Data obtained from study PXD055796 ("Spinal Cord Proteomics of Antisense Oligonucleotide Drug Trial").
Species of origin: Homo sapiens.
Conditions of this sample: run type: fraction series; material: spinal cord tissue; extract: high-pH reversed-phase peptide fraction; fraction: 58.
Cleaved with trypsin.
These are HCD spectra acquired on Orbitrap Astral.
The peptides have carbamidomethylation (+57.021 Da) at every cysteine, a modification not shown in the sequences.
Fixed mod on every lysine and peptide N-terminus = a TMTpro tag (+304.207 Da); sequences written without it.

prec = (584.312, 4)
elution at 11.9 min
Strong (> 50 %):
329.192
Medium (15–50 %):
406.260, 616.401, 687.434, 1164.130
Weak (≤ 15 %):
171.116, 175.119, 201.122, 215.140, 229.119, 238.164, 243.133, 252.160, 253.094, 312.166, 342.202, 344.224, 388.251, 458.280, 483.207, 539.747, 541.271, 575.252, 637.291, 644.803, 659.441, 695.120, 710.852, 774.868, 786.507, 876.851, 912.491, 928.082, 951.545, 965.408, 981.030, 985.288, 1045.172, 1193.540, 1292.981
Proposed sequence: TPLAVELEVLDGHDPDPGR - almost certain, 99%
Modified residues: only the fixed ones
Theoretical neutral mass: 2333.2188 Da
Residues whose order the peaks leave open: P2-L3, E6-V9, D11-D14, P15-D16, P17-G18
Ions assigned: 175.119 = y1 +R; 329.192 = y3 +PG; 541.271 = y5 +PD; 965.408 = y9; 483.207 = y9^2; 539.747 = y10^2 +L; 774.868 = y14^2; 406.260 = b1 +T; 616.401 = b3 +PL; 687.434 = b4 +A; 786.507 = b5 +V; 312.166 = y3-17; 644.803 = y12-18^2; 659.441 = a4; 201.122 = internal VE-28; 215.140 = internal EL-28; 229.119 = internal VE; 243.133 = internal EL; 253.094 = internal HD; 342.202 = internal VEL